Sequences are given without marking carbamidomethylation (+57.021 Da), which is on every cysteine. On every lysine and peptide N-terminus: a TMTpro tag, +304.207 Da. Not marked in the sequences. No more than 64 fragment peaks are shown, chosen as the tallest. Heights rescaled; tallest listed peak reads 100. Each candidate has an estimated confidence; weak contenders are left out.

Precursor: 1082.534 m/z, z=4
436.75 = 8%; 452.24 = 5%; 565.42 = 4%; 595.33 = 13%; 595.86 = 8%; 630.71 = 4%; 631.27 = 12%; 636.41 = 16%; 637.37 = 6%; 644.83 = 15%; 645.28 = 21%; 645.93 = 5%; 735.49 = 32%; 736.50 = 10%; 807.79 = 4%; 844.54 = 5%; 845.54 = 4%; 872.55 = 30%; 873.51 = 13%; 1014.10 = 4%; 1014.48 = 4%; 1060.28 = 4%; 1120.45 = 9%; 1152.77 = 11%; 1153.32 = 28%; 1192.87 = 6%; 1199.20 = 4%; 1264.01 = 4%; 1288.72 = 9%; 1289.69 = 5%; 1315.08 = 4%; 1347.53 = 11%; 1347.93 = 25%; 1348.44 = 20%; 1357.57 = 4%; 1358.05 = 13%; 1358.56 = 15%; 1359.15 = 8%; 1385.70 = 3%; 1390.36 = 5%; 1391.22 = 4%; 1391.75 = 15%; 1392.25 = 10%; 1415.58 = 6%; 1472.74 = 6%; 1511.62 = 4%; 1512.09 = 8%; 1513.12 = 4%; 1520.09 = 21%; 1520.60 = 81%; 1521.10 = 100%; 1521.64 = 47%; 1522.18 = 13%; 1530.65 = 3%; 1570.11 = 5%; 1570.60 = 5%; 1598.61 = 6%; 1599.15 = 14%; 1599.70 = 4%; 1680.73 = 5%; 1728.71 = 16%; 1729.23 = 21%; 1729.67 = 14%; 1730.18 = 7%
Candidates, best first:
1. FIAVHPYGVPLDSTSSIVCYPNYENPANTCRPDLR, 0.90
Theoretical neutral mass: 4326.1163 Da; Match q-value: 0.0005; Source protein: Outer membrane stress sensor protease DegS (KY5_2774, A0A291Q840); Location: 818-852; Taxon: Streptomyces formicae; Order not shown by the fragments: P6-G8, L11-D12, S13-D33, L34-R35
Ion assignments:
436.75 = 8% <b5++>; 452.24 = 5% <b1+>; 565.42 = 4% <b2+>; 595.33 = 13% <b8++>; 595.86 = 8% <n/a>; 630.71 = 4% <n/a>; 631.27 = 12% <n/a>; 636.41 = 16% <b3+>; 637.37 = 6% <b3+ isotope>; 644.83 = 15% <n/a>; 645.28 = 21% <b9++>; 645.93 = 5% <n/a>; 735.49 = 32% <b4+>; 736.50 = 10% <b4+ isotope>; 807.79 = 4% <n/a>; 844.54 = 5% <a5+>; 845.54 = 4% <n/a>; 872.55 = 30% <b5+>; 873.51 = 13% <b5+ isotope>; 1014.10 = 4% <y26+++>; 1014.48 = 4% <y8-NH3+>; 1060.28 = 4% <n/a>; 1120.45 = 9% <y29+++ or y18++>; 1152.77 = 11% <y30+++>; 1153.32 = 28% <n/a>; 1192.87 = 6% <n/a>; 1199.20 = 4% <n/a>; 1264.01 = 4% <n/a>; 1288.72 = 9% <b9+>; 1289.69 = 5% <b9+ isotope>; 1315.08 = 4% <n/a>; 1347.53 = 11% <b33+++>; 1347.93 = 25% <n/a>; 1348.44 = 20% <n/a>; 1357.57 = 4% <n/a>; 1358.05 = 13% <y23++>; 1358.56 = 15% <n/a>; 1359.15 = 8% <n/a>; 1385.70 = 3% <b10+>; 1390.36 = 5% <n/a>; 1391.22 = 4% <n/a>; 1391.75 = 15% <n/a>; 1392.25 = 10% <n/a>; 1415.58 = 6% <n/a>; 1472.74 = 6% <n/a>; 1511.62 = 4% <n/a>; 1512.09 = 8% <n/a>; 1513.12 = 4% <n/a>; 1520.09 = 21% <n/a>; 1520.60 = 81% <y26++>; 1521.10 = 100% <n/a>; 1521.64 = 47% <n/a>; 1522.18 = 13% <n/a>; 1530.65 = 3% <n/a>; 1570.11 = 5% <n/a>; 1570.60 = 5% <n/a>; 1598.61 = 6% <n/a>; 1599.15 = 14% <n/a>; 1599.70 = 4% <n/a>; 1680.73 = 5% <n/a>; 1728.71 = 16% <y30++>; 1729.23 = 21% <n/a>; 1729.67 = 14% <n/a>; 1730.18 = 7% <n/a>

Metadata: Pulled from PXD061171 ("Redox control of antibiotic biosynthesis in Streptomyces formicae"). Sample: Streptomyces formicae. Conditions of this sample: material: whole-cell biomass; medium: SFM agar; time: 5 days growth. Enzyme used for proteolysis: trypsin. Measured on Orbitrap Eclipse (CID). Fragment m/z values are accurate only to about 0.5.